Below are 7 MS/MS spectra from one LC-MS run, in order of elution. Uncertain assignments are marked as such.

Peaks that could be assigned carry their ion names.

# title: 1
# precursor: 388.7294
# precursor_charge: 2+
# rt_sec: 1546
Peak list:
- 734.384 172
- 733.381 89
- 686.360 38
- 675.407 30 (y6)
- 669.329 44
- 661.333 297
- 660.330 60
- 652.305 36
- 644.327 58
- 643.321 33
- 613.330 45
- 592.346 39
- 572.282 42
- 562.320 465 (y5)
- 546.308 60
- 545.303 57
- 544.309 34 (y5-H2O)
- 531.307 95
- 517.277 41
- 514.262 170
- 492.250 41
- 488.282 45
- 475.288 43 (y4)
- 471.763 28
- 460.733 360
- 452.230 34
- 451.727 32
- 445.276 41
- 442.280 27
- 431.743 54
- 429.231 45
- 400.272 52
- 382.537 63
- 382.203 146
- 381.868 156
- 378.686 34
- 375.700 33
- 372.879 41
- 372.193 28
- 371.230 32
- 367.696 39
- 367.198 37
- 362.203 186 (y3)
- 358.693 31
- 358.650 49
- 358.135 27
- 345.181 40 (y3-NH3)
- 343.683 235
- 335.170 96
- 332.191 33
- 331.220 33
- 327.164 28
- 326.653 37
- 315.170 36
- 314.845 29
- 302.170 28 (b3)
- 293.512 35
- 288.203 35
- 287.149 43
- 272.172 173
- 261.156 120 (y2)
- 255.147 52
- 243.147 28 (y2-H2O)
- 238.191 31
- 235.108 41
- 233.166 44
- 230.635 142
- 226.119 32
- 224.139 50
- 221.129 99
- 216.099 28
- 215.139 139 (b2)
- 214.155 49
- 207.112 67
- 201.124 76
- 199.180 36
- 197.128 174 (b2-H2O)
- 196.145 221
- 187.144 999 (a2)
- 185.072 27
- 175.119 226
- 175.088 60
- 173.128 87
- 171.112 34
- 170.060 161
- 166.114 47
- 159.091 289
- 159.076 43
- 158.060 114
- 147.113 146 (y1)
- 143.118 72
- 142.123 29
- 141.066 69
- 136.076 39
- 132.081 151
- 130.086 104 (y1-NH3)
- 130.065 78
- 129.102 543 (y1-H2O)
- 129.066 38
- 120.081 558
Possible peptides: {"TLSITNK": "99%"}
Calculated mass: 775.4440 Da | Bond coverage: 6 of 6 | Stretches of unproven order: none

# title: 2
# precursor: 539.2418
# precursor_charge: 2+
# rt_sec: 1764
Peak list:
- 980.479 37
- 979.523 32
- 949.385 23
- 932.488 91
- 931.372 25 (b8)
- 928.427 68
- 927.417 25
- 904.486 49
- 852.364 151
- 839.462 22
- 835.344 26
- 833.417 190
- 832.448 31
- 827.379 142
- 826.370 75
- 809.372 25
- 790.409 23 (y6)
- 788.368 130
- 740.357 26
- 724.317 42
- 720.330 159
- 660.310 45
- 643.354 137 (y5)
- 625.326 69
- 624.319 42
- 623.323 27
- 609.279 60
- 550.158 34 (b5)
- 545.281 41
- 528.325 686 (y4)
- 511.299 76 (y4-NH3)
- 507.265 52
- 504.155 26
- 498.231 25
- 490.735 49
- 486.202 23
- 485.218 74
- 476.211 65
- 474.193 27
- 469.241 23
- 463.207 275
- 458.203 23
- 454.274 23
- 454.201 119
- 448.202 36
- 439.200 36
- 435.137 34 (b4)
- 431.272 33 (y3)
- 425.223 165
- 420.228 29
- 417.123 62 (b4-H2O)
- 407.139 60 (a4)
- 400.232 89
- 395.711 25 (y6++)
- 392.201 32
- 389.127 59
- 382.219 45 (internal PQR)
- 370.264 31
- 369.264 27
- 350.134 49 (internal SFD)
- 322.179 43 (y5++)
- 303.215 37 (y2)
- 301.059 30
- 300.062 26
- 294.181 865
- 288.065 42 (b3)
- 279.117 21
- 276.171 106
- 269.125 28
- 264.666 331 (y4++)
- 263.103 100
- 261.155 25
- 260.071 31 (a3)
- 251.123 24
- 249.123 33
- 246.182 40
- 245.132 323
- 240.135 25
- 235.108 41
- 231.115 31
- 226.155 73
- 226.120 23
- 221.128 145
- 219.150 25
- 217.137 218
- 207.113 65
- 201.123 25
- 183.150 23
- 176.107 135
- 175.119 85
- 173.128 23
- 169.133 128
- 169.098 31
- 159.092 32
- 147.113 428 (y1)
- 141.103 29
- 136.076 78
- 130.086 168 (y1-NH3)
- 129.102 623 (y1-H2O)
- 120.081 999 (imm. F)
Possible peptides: {"C(pyrocam)GSFDPQRK": "65%", "anything else": "35%"}

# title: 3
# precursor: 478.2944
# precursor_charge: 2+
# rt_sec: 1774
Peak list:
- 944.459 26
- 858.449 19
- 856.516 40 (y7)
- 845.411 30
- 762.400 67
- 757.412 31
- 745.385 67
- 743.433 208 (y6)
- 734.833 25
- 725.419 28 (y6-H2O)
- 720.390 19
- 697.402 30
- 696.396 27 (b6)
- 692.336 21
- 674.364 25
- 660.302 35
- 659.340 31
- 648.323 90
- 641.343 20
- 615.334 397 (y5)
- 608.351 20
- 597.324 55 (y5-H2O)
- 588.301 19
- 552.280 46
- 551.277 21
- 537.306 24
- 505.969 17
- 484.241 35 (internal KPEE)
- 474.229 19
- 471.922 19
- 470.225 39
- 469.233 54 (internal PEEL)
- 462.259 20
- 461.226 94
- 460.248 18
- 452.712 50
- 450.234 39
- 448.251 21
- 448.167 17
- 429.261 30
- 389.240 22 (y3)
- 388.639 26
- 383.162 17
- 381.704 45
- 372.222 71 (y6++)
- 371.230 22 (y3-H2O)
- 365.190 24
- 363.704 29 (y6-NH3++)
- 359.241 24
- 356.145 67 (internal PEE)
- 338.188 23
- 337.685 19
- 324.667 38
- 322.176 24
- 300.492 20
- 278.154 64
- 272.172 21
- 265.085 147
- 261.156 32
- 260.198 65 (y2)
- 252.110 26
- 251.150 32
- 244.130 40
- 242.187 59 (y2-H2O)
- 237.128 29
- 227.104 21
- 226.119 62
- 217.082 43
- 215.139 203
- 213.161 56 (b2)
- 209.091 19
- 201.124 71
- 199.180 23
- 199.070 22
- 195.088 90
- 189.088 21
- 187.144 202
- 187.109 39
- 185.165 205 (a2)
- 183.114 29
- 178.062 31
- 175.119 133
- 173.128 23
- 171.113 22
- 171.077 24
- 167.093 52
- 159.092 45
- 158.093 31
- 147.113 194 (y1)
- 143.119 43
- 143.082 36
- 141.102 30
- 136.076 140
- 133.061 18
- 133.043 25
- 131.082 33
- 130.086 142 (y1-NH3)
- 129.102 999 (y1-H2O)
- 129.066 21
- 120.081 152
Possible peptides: {"VLKPEELK": "99%"}
Calculated mass: 954.5750 Da | Bond coverage: 6 of 7 | Stretches of unproven order: P4-E5

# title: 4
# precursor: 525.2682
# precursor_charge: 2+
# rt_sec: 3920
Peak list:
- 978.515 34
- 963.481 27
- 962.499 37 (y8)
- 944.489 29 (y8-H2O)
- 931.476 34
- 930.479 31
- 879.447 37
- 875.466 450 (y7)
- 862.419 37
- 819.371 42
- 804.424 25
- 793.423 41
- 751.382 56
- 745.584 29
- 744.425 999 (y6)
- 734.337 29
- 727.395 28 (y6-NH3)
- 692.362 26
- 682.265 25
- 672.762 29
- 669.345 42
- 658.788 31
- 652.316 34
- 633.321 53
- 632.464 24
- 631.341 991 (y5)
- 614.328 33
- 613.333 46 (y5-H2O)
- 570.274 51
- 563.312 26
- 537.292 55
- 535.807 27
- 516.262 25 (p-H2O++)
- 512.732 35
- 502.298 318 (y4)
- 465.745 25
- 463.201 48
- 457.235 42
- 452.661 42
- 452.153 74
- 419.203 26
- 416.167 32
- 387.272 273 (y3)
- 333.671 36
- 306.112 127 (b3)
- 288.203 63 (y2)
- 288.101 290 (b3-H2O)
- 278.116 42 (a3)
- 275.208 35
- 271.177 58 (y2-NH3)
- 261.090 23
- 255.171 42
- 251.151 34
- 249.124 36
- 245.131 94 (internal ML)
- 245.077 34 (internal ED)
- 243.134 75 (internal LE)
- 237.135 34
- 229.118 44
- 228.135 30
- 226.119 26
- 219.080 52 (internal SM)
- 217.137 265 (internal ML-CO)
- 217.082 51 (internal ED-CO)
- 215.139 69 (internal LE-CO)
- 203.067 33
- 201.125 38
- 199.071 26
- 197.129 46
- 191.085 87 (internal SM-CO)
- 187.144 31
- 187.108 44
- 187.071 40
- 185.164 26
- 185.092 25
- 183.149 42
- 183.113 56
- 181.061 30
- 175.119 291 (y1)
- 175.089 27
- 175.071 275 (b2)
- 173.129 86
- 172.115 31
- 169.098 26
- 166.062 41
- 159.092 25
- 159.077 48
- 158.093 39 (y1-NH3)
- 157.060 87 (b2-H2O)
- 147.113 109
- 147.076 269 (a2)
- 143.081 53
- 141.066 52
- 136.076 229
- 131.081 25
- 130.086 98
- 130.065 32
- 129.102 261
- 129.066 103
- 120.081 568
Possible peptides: {"SSMLEDVLR": "99%"}
Calculated mass: 1048.5223 Da | Bond coverage: 8 of 8 | Stretches of unproven order: none

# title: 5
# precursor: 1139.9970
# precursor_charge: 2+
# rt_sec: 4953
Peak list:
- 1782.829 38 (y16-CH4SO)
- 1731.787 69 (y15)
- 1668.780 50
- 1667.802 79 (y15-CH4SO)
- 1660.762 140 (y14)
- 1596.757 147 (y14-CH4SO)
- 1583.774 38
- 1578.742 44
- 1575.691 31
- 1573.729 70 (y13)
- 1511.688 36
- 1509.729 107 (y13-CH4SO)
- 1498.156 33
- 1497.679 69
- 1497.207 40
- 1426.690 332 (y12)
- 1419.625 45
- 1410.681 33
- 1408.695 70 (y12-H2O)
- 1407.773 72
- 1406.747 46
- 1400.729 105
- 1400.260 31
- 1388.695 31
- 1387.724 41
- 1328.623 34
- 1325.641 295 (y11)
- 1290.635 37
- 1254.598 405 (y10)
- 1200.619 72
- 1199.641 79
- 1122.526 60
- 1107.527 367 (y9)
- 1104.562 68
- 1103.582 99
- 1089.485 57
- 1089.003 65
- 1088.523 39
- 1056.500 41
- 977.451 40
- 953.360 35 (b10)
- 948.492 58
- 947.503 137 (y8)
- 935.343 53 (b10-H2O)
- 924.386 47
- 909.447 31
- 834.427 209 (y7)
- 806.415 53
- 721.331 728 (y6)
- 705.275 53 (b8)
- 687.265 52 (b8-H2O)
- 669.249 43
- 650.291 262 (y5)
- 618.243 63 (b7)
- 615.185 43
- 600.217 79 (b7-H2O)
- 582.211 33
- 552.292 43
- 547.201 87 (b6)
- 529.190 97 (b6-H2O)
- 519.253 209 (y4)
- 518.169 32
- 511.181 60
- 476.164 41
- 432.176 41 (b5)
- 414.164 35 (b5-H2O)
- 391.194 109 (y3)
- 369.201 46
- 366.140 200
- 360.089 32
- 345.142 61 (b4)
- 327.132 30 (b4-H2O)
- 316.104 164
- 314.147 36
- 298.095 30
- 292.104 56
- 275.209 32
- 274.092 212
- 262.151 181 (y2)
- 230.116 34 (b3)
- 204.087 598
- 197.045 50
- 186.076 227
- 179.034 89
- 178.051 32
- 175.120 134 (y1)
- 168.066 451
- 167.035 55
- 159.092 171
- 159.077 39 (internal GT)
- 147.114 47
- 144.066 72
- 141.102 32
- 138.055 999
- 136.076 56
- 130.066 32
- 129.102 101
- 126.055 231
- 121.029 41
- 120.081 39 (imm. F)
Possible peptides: {"AGTDSDASM(ox)TAFC(cam)LIAMQESR as its M+1 isotope": "99%"}
Calculated mass: 2276.9712 Da | Bond coverage: 18 of 20 | Protein's organism: Dicentrarchus labrax | Stretches of unproven order: A1-T3

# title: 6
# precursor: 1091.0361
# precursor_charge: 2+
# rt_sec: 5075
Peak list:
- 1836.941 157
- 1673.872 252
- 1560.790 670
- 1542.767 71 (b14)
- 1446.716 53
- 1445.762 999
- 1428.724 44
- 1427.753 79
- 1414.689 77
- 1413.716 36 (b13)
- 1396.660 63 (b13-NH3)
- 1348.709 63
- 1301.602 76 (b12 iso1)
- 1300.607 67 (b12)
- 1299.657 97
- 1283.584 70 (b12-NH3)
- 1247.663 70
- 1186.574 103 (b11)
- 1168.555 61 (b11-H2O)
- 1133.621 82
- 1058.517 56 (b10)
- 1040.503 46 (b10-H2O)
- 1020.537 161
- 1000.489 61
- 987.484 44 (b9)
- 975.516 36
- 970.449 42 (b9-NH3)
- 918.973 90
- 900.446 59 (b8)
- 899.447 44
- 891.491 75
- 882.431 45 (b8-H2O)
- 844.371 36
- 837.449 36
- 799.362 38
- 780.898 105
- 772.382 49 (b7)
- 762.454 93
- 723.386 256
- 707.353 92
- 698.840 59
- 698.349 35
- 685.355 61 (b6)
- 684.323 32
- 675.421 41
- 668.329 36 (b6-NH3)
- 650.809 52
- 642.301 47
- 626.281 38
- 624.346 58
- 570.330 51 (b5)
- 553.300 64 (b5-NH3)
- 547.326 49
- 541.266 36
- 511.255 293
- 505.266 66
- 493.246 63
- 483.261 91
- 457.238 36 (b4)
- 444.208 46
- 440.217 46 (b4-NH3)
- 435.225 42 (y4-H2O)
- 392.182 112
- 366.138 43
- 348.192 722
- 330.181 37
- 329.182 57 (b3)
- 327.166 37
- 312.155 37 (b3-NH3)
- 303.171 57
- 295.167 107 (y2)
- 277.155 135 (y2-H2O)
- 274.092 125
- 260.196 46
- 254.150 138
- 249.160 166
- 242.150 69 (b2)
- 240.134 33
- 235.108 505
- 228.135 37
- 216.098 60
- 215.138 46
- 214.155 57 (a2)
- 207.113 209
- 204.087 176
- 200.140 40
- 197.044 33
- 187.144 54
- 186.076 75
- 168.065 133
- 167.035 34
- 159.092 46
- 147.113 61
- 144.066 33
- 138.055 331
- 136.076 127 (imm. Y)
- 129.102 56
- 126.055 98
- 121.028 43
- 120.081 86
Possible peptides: {"QISQLDSQSAQNIESVGTLY": "99%"}
Calculated mass: 2180.0597 Da | Bond coverage: 14 of 19 | Protein's organism: Dicentrarchus labrax | Stretches of unproven order: Q1-I2, S15-T18, L19-Y20

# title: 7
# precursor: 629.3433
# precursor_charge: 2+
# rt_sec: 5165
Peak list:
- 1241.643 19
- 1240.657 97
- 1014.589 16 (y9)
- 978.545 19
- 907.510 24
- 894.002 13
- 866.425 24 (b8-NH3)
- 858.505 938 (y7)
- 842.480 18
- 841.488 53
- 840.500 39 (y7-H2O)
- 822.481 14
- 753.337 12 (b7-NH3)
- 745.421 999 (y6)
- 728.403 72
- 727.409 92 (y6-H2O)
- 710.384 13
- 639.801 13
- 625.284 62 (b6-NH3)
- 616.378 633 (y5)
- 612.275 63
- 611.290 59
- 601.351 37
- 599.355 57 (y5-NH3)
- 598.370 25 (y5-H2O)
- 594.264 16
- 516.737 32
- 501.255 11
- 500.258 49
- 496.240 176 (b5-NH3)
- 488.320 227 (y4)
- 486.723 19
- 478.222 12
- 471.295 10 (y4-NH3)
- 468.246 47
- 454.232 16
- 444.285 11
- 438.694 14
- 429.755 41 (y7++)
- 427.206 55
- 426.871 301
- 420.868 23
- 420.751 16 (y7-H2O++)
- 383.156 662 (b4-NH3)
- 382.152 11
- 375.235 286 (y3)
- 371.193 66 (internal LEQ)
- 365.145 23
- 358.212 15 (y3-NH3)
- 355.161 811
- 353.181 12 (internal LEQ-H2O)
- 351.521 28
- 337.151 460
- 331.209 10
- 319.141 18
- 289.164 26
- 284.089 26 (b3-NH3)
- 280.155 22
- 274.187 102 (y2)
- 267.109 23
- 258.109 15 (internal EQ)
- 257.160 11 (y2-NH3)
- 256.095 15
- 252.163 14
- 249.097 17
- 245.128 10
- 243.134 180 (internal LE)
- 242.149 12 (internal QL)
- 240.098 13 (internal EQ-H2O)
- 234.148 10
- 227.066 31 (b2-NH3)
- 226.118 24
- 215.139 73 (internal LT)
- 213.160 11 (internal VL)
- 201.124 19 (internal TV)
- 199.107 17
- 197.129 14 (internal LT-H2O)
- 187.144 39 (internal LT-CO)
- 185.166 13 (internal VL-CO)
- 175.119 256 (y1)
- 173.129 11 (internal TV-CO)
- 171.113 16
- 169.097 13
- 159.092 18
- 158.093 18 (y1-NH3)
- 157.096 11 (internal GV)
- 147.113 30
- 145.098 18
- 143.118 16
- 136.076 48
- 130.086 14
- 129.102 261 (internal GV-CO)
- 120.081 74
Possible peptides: {"QDGVLEQLTVR": "99%"}
Calculated mass: 1256.6725 Da | Bond coverage: 8 of 10 | Protein's organism: Dicentrarchus labrax | Stretches of unproven order: Q1-D2, G3-V4

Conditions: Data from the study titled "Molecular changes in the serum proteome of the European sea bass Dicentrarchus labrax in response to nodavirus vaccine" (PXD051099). The specimen is from Dicentrarchus labrax. The study characterises the serum proteome of European sea bass by shotgun proteomics and compares serum from fish vaccinated against red-spotted grouper nervous necrosis nodavirus (RGNNV) with serum from unvaccinated fish. Recorded for this sample: material: blood serum. Peptides were produced with trypsin as the protease. The instrument in this experiment was Orbitrap Exploris 480.